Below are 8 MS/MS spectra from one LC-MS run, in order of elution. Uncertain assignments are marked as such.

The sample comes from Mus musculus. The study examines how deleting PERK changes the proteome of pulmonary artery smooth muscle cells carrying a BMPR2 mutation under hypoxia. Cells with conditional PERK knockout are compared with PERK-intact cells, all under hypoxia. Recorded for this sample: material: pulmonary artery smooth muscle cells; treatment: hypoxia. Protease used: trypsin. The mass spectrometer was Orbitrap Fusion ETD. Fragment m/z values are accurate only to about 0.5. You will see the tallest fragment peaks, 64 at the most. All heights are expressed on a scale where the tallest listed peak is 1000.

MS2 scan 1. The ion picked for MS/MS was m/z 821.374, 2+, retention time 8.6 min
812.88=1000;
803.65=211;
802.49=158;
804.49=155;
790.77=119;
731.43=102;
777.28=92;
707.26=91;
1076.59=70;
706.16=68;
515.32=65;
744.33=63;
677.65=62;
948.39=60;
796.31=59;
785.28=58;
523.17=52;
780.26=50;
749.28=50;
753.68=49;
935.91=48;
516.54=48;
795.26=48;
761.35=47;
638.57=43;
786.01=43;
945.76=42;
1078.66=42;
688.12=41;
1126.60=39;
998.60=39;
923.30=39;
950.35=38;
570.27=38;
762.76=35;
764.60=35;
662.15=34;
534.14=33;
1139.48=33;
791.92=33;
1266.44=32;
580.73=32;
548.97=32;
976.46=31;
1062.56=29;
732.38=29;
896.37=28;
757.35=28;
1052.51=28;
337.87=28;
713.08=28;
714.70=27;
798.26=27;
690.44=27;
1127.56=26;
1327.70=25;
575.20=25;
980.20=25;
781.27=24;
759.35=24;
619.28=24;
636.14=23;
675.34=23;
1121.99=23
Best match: no reliable match

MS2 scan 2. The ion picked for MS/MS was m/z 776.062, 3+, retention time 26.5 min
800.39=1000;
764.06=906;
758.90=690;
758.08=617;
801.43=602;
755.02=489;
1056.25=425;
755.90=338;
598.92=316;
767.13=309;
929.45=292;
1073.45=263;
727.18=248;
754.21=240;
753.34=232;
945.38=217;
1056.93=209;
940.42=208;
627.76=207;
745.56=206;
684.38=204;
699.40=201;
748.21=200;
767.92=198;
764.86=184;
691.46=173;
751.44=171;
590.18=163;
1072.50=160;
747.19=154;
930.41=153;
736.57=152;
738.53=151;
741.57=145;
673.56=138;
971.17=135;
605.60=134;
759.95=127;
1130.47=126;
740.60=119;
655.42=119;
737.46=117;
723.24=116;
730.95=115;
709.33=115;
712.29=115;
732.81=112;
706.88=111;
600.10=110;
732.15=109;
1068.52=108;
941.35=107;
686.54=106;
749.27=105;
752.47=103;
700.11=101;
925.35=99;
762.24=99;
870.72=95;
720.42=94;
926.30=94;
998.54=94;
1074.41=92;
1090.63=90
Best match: SQGDASKVTAQGPGLEPSGNIANK (90%)
Formula: C96H160N30O37 | Backbone bonds with an ion: 8 of 23 | Species: Mus musculus | Order not fixed by the main ion series: S1-Q2, G3-T9, P13-L15, P17-N23
Assignments:
* 800.39 = y8
* 929.45 = y9
* 598.92 = y12²⁺
* 691.46 = y14²⁺
* 727.18 = y15²⁺
* 1056.25 = y22²⁺
* 945.38 = b10
* 1073.45 = b11
* 1130.47 = b12
* 699.40 = b15²⁺
* 764.06 = b16²⁺
* 1090.63 = b23²⁺
* 755.02 = b16-H2O²⁺
* 801.43 = y8+i
* 930.41 = y9+i
* 1074.41 = b11+i

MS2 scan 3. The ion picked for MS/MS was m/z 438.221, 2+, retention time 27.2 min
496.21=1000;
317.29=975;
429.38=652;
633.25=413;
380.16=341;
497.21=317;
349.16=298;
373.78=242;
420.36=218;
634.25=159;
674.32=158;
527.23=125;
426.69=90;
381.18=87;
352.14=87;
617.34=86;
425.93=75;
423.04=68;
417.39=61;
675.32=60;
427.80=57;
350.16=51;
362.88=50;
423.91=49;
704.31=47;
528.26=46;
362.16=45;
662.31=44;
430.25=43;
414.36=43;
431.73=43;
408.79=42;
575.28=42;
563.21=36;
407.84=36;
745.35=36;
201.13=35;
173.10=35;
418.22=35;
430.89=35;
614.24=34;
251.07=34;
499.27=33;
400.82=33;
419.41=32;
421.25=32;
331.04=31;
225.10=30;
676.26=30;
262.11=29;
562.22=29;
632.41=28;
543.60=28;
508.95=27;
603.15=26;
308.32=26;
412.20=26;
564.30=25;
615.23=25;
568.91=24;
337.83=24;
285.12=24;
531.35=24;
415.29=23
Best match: [Acetyl]-SIHFSSR (85%); or something else (15%)
Formula: C38H58N12O12 | Backbone bonds with an ion: 5 of 6 | Species: Mus musculus | Order not fixed by the main ion series: S6-R7
Assignments:
* 262.11 = y2
* 349.16 = y3
* 496.21 = y4
* 633.25 = y5
* 317.29 = y5²⁺
* 373.78 = y6²⁺
* 380.16 = b3
* 527.23 = b4
* 614.24 = b5
* 225.10 = b2-H2O
* 362.16 = b3-H2O
* 352.14 = a3
* 429.38 = parent-H2O²⁺
* 350.16 = y3+i
* 381.18 = b3+i
* 497.21 = y4+i
* 528.26 = b4+i
* 634.25 = y5+i

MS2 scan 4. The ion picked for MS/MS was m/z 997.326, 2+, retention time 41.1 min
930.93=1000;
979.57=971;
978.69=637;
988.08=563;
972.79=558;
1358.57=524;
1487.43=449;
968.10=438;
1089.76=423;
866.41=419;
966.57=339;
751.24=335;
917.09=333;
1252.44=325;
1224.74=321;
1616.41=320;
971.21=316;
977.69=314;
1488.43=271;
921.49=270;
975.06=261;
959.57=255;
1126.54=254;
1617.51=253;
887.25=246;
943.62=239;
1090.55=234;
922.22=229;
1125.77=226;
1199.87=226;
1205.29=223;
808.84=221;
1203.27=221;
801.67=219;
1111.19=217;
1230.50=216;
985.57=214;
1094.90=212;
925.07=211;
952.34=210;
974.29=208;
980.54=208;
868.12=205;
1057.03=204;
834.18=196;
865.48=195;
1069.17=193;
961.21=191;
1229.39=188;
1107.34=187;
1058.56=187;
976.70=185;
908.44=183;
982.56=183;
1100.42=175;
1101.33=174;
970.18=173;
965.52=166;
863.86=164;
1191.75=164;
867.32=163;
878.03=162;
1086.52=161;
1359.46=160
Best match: no peptide assigned

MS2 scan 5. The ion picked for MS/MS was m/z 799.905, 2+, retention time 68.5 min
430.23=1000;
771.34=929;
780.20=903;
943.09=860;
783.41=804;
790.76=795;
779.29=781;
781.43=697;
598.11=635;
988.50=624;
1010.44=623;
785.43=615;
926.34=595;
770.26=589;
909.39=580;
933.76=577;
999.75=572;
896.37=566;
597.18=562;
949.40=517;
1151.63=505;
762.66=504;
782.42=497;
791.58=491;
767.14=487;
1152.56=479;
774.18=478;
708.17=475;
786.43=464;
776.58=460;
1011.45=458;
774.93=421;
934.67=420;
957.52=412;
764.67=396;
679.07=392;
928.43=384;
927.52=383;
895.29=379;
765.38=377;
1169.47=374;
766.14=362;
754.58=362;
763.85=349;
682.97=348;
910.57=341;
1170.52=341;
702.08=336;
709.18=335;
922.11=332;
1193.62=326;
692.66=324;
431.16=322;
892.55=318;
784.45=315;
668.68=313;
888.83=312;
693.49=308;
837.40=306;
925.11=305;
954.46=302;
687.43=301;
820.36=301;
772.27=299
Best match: ALC[Carbamidomethyl]SFQIYSVPWK (40%); or something else (60%)
Assignments:
* 430.23 = y3
* 779.29 = y6
* 892.55 = y7
* 820.36 = b7
* 1169.47 = b10
* 790.76 = parent-H2O²⁺
* 431.16 = y3+i
* 1170.52 = b10+i

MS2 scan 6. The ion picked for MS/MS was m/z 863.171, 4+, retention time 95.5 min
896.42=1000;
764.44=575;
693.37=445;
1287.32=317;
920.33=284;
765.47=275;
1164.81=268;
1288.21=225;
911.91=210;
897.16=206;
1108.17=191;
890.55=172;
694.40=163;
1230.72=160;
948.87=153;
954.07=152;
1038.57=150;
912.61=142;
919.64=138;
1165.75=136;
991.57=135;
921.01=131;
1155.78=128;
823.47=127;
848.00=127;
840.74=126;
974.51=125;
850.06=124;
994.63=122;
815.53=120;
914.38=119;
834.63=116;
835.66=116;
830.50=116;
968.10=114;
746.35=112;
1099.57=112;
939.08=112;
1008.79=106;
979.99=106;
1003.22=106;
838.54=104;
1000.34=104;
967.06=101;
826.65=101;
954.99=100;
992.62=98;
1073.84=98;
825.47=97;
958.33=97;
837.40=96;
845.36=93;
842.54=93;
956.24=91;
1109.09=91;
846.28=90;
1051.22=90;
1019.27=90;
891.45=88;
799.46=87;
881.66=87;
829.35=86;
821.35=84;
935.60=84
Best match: EALLSSAVDHGSDEARFWQDLMNIAGTTLSSK (90%)
Formula: C148H233N41O52S | Backbone bonds with an ion: 6 of 31 | Species: Mus musculus | Order not fixed by the main ion series: E1-D20, G26-K32
Assignments:
* 693.37 = y7
* 764.44 = y8
* 991.57 = y10
* 1108.17 = b20²⁺
* 1164.81 = b21²⁺
* 1287.32 = b23²⁺
* 896.42 = b24³⁺
* 694.40 = y7+i
* 765.47 = y8+i
* 992.62 = y10+i

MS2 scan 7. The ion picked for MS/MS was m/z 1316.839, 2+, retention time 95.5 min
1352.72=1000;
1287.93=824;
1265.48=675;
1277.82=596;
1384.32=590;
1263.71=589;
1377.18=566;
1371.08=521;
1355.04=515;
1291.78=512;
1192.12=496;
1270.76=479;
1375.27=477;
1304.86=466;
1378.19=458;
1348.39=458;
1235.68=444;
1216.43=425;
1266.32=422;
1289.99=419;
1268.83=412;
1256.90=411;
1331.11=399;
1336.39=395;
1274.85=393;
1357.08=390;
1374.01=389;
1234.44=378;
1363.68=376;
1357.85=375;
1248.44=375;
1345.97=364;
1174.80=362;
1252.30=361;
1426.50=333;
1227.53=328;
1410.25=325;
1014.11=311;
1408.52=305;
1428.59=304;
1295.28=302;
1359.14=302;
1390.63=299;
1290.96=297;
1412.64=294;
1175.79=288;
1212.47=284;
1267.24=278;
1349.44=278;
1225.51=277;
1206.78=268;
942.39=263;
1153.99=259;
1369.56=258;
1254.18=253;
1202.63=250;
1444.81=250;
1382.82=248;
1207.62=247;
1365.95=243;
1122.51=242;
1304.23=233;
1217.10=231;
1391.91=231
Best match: unknown

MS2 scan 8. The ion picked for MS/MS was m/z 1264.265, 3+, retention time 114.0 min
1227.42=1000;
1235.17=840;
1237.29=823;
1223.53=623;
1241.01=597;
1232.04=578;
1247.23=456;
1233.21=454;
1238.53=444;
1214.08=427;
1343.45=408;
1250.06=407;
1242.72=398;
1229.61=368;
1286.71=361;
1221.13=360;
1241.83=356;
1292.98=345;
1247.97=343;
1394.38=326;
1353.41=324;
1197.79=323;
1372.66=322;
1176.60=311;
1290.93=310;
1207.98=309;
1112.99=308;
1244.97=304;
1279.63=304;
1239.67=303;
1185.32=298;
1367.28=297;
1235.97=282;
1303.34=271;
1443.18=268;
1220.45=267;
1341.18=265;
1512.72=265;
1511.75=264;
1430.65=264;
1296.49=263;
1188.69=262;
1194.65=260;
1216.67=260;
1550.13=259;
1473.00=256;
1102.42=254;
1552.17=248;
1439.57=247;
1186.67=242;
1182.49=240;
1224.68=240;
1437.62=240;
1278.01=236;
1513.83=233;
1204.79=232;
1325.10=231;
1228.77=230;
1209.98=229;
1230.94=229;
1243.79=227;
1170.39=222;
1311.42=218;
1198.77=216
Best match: DNTISFGGC[Carbamidomethyl]AFQM[Oxidation]FLALTLGSAEDLLLSFMAYDR (30%); or something else (70%)
Assignments:
* 1228.77 = y10
* 1247.23 = y22²⁺
* 1311.42 = y23²⁺
* 1170.39 = b11